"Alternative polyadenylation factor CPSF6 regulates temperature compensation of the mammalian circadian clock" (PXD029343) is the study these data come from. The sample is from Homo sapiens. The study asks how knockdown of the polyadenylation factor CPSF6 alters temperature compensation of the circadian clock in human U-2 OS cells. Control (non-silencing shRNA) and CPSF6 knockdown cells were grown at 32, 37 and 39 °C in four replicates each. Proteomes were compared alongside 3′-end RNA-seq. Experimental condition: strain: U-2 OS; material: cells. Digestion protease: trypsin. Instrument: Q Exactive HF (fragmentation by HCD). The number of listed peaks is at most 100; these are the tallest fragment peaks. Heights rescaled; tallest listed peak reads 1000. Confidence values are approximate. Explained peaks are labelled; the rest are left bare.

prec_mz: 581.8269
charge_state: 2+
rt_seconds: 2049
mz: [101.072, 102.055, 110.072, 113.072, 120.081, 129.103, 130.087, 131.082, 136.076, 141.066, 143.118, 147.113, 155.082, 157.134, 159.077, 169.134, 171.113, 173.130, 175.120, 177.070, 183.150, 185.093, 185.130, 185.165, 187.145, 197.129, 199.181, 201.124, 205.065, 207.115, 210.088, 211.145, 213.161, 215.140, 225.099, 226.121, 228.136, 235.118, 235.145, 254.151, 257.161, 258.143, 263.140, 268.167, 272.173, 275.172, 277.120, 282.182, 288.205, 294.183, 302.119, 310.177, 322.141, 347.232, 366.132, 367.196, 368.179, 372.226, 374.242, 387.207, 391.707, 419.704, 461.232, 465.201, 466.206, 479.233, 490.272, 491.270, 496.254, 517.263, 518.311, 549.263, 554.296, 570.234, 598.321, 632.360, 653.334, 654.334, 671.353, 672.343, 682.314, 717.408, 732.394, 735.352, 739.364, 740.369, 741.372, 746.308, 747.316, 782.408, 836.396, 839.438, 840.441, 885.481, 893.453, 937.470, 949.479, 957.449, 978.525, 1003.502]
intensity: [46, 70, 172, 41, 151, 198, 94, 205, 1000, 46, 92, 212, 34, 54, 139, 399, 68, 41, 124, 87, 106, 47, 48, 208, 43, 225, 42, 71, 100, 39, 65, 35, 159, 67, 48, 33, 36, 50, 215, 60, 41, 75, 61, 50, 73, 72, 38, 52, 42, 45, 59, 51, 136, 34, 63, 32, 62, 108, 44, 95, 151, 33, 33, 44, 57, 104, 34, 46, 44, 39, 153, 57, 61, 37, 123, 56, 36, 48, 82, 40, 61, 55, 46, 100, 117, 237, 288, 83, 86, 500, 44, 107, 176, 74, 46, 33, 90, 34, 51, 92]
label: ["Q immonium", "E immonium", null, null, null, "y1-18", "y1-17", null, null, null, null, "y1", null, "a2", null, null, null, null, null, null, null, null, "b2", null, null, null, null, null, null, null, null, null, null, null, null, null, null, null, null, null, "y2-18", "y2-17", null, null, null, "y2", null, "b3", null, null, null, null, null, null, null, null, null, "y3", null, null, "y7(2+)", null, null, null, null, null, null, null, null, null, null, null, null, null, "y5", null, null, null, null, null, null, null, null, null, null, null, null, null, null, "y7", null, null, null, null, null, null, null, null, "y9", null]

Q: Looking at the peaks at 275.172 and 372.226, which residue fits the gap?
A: The spacing comes out at 97.054. That corresponds to proline (P), residue mass 97.053.

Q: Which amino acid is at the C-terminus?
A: It is lysine (K).

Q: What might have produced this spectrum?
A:
  LAPVPSPEPQK 99%

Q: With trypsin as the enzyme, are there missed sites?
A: Missed cleavages: none.